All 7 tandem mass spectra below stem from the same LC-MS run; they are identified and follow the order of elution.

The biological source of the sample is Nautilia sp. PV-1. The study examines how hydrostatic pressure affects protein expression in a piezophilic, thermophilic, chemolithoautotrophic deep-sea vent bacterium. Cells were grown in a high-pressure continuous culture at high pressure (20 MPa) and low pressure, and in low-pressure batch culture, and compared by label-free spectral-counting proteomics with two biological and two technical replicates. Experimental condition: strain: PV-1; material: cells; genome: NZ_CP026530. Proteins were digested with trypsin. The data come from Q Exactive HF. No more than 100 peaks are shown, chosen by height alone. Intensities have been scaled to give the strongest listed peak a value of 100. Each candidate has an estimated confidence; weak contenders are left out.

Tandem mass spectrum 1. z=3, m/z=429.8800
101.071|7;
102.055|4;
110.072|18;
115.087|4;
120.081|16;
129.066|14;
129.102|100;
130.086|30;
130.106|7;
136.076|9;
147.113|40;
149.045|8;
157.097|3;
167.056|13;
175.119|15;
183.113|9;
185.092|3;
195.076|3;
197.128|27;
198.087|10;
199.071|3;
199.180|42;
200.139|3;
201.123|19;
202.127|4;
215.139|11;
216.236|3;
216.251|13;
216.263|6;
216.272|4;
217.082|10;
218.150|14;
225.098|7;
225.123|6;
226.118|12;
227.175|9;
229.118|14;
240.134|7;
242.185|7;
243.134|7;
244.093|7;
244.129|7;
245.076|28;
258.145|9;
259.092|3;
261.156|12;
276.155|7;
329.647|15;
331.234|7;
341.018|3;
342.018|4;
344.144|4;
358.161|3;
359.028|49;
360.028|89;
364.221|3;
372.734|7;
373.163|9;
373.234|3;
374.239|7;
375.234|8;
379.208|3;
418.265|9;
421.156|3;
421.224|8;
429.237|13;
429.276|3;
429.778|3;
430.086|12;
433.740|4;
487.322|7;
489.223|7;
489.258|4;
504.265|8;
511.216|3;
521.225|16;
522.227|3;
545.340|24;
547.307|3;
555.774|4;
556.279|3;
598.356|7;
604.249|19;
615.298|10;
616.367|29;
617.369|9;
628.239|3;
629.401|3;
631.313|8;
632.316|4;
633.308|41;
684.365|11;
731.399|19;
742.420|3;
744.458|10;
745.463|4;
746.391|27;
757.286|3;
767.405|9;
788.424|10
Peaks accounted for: 147.11 (y1 +K), 218.15 (y2 +A), 418.27 (y4 +IS), 547.31 (y5 +E), 684.37 (y6 +H), 229.12 (b2 +ID), 358.16 (b3 +E), 129.10 (y1-H2O), 130.09 (y1-NH3), 200.14 (y2-H2O), 767.41 (y7-CH4SO), 201.12 (a2), 102.06 (imm. E), 110.07 (imm. H), 130.11 (y1-H2O M+1), 202.13 (a2 M+1)
ID: IDEVM(+15.99)HEISAK (fairly confident, 90%)
Error: +0.4 ppm
Measured neutral mass: 1286.618 Da

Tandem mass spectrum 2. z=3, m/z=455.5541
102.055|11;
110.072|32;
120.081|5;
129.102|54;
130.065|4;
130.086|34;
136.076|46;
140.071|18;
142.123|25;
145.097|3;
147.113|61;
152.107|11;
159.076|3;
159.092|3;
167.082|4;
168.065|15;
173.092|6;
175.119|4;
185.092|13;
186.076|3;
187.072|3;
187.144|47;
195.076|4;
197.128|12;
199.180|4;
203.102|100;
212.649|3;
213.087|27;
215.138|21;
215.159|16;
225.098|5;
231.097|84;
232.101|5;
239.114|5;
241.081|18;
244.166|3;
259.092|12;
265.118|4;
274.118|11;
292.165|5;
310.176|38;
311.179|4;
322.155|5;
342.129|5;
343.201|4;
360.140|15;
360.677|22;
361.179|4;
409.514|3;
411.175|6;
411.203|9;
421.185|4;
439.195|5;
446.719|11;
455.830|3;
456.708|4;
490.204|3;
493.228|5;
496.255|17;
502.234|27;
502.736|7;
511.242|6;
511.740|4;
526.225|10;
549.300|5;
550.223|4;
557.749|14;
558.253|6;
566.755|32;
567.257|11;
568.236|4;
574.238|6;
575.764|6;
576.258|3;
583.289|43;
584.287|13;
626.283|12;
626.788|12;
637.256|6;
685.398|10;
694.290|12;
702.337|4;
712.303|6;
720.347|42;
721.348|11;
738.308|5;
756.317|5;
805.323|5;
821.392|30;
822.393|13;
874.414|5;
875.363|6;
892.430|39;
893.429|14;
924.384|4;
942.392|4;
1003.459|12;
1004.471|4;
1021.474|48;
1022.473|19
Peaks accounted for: 147.11 (y1 +K), 310.18 (y2 +Y), 496.26 (y3 +W), 583.29 (y4 +S), 720.35 (y5 +H), 360.68 (y5++), 821.39 (y6 +T), 411.20 (y6++), 892.43 (y7 +A), 446.72 (y7++), 1021.47 (y8 +E), 511.24 (y8++), 575.76 (y9++ +E), 626.28 (y10++ +T), 215.14 (b2 +IT), 129.10 (y1-H2O), 130.09 (y1-NH3), 292.17 (y2-H2O), 702.34 (y5-H2O), 874.41 (y7-H2O), 1003.46 (y8-H2O), 502.23 (y8-H2O++), 566.76 (y9-H2O++), 197.13 (b2-H2O), 187.14 (a2), 145.10 (internal AT-CO), 173.09 (internal AT), 203.10 (internal TE-CO), 213.09 (internal TE-H2O), 225.10 (internal HS), 231.10 (internal TE), 239.11 (internal TH), 241.08 (internal EE-H2O), 259.09 (internal EE), 274.12 (internal SW), 342.13 (internal TEE-H2O), 360.14 (internal TEE), 411.18 (internal HSW), 439.20 (internal EATH), 574.24 (internal HSWY), 102.06 (imm. E), 110.07 (imm. H), 136.08 (imm. Y), 159.09 (imm. W), 232.10 (internal TE M+1), 311.18 (y2 M+1), 361.18 (y5++ M+1), 502.74 (y8-H2O++ M+1), 511.74 (y8++ M+1), 567.26 (y9-H2O++ M+1), 584.29 (y4 M+1), 626.79 (y10++ M+1), 721.35 (y5 M+1), 822.39 (y6 M+1), 893.43 (y7 M+1), 1004.47 (y8-H2O M+1), 1022.47 (y8 M+1)
ID: ITEEATHSWYK (confident, 99%)
Error: -0.3 ppm
Measured neutral mass: 1363.640 Da

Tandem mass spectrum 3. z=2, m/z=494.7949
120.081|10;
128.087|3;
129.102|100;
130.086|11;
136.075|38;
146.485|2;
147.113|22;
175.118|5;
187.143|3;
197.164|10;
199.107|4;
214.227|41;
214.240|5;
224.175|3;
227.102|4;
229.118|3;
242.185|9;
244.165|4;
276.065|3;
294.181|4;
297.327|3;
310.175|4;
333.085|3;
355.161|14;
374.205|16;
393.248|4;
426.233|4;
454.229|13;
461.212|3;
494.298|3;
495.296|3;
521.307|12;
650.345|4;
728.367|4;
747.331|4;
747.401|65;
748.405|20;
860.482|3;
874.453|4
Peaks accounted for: 147.11 (y1 +K), 294.18 (y2 +F), 393.25 (y3 +V), 521.31 (y5 +GA), 650.35 (y6 +E), 747.40 (y7 +P), 374.21 (y7++), 860.48 (y8 +L), 242.19 (b2 +KL), 129.10 (y1-H2O), 130.09 (y1-NH3), 224.18 (b2-H2O), 355.16 (internal PEGA), 454.23 (internal PEGAV), 120.08 (imm. F), 748.41 (y7 M+1)
ID: KLPEGAVFK (confident, 99%)
Error: -0.1 ppm
Measured neutral mass: 987.575 Da

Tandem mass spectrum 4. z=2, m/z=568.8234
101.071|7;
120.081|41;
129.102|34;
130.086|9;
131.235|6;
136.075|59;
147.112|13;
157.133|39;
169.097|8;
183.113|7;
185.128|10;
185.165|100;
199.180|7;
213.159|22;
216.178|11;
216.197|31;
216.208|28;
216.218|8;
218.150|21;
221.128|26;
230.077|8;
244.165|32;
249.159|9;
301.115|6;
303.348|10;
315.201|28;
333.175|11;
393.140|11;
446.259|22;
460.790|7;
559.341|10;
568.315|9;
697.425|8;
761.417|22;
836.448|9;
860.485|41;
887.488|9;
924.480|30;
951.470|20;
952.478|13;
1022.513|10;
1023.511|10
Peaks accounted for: 147.11 (y1 +K), 244.17 (y2 +P), 315.20 (y3 +A), 761.42 (y7), 924.48 (y8 +Y), 213.16 (b2 +VI), 129.10 (y1-H2O), 130.09 (y1-NH3), 697.43 (y7-CH4SO), 860.49 (y8-CH4SO), 185.17 (a2), 136.08 (imm. Y)
ID: VIYSM(+15.99)LVAPK (confident, 99%)
Error: +1.0 ppm
Measured neutral mass: 1135.632 Da

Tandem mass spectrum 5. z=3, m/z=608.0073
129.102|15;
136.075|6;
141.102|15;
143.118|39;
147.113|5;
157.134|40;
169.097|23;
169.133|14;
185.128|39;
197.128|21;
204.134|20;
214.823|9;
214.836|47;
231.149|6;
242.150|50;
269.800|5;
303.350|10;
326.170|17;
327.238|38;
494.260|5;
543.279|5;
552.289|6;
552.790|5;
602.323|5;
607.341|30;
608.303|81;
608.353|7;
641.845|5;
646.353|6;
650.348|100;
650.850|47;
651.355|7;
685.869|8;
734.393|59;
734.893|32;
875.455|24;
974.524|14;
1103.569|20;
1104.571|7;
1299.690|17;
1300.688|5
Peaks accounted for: 147.11 (y1 +K), 204.13 (y2 +G), 646.35 (y6), 875.46 (y8 +TQ), 974.52 (y9 +V), 1103.57 (y10 +E), 552.29 (y10++), 1299.69 (y12 +PV), 650.35 (y12++), 685.87 (y13++ +A), 734.39 (y14++ +P), 185.13 (b2 +AL), 242.15 (b3 +G), 129.10 (y1-H2O), 543.28 (y10-H2O++), 157.13 (a2), 141.10 (internal PA-CO), 169.10 (internal PA), 169.13 (internal PV-CO), 197.13 (internal PV), 326.17 (internal PVE), 494.26 (internal PAPVE), 552.79 (y10++ M+1), 650.85 (y12++ M+1), 651.36 (y12++ M+2), 734.89 (y14++ M+1), 1104.57 (y10 M+1), 1300.69 (y12 M+1)
ID: ALGIPAPVEVTQNKAEGK (confident, 99%)
Error: +0.3 ppm
Measured neutral mass: 1821.000 Da

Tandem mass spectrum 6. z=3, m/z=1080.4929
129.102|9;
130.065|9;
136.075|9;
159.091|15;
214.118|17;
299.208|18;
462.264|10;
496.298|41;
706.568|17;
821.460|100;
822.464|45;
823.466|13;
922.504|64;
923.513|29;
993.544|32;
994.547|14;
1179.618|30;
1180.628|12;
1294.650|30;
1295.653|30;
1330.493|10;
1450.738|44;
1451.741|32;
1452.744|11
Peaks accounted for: 496.30 (y4), 821.46 (y7 +PID), 922.50 (y8 +T), 993.54 (y9 +A), 1179.62 (y10 +W), 1294.65 (y11 +D), 1450.74 (y13 +GV), 214.12 (b3 +GVG), 129.10 (a2), 136.08 (imm. Y), 159.09 (imm. W), 822.46 (y7 M+1), 823.47 (y7 M+2), 923.51 (y8 M+1), 994.55 (y9 M+1), 1180.63 (y10 M+1), 1295.65 (y11 M+1), 1451.74 (y13 M+1), 1452.74 (y13 M+2)
ID: GVGLYM(+15.99)DEM(+15.99)DGEFDVVGVDWATPIDHALR (fairly confident, 90%)
Error: -0.6 ppm
Measured neutral mass: 3238.457 Da

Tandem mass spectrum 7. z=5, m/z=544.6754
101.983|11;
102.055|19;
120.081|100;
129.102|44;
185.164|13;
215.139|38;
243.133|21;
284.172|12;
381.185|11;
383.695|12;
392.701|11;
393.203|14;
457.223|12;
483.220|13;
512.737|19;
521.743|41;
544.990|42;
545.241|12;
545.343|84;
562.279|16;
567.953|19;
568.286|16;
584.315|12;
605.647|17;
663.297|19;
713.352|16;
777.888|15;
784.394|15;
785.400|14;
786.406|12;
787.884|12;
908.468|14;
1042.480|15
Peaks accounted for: 284.17 (y2 +HK), 584.32 (y5 +GDK), 713.35 (y6 +E), 784.39 (y7 +A), 392.70 (y7++), 457.22 (y8++ +E), 1042.48 (y9 +E), 521.74 (y9++), 381.19 (y10+++ +V), 777.89 (y14++), 567.95 (y15+++ +F), 605.65 (y16+++ +L), 129.10 (y1-H2O), 383.70 (y7-H2O++), 512.74 (y9-H2O++), 102.06 (a1), 120.08 (imm. F), 568.29 (y15+++ M+1), 785.40 (y7 M+1), 786.41 (y7 M+2)
ID: EFVETALDLFGKDLVEEAEGDKHK (fairly confident, 90%)
Error: +0.7 ppm
Measured neutral mass: 2718.341 Da